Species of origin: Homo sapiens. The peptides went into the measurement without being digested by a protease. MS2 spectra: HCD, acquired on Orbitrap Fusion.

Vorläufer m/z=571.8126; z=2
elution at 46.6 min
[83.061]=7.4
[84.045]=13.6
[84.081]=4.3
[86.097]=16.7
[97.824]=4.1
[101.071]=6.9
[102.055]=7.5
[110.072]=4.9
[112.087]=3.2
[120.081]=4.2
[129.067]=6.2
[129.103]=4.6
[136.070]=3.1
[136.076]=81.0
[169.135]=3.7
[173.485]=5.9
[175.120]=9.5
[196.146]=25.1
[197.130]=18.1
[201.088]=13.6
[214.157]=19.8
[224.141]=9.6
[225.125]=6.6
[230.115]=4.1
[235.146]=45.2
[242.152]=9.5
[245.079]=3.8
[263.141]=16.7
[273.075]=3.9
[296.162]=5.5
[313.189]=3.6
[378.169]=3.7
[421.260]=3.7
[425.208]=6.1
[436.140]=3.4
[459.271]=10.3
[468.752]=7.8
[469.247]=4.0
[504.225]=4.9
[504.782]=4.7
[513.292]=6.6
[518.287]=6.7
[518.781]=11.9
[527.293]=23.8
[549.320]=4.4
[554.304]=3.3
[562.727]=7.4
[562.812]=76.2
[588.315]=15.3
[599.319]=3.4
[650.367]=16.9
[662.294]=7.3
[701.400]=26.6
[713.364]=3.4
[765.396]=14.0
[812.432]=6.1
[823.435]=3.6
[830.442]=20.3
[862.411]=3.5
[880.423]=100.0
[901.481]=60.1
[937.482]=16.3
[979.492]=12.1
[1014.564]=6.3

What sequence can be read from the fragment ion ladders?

The precursor at m/z 571.8126, charge 2+, has a neutral mass of 1141.611 Da.

y ladder as read from the C-terminus, with water plus a proton (19.018) as the base:
y(n) 459.271: +440.253 = an open gap
y(n) 588.315: +129.044 = E
y(n) 701.400: +113.085 = L/I
y(n) 830.442: +129.042 = E
y(n) 901.481: +71.039 = A
y(n) 1014.564: +113.083 = L/I
The gap from the last y ion to the whole peptide (MH+) is 128.05, which corresponds to Q

b series read N-terminus first; origin at a proton (1.007):
b2 242.152: +241.145 = a mass that would fit L/I + Q
b3 313.189: +71.037 = A

Result: QLAELE[gap 440.253], incomplete where a mass is shown. Leu and Ile weigh the same, so both are written L.

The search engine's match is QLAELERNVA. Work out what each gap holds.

440.253 Da is RNVA, whose residues add up to 440.250.
Calculated mass 1141.609 Da; observed 1141.611 Da.

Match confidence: 0.99
Fragment ions: 562.812 precursor-H2O++ | 901.481 y8 | 701.400 y6 | 527.293 b9++ | 830.442 y7 | 214.157 a2 | 86.097 imm. L/I | 937.482 b8-NH3 | 588.315 y5 | 84.045 imm. E-H2O | 201.088 internal AE | 518.781 b9-NH3++ | 459.271 y4 | 224.141 b2-H2O | 242.152 b2 | 468.752 b8-H2O++ | 102.055 imm. E | 101.071 a1 | 518.287 b9-H2O++ | 225.125 b2-NH3 | 1014.564 y9 | 425.208 b4-NH3 | 812.432 y7-H2O | 296.162 b3-NH3 | 469.247 b8-NH3++ | 313.189 b3 | 823.435 b7-NH3 | 112.087 imm. R-NH3
Further peaks fit a co-eluting peptide: YVDDTQFVR, charge 2, m/z 571.78; its peaks: 175.120 y1 | 263.141 b2 | 378.169 b3 | 421.260 y3 | 549.320 y4 | 650.367 y5 | 765.396 y6 | 880.423 y7 | 979.492 y8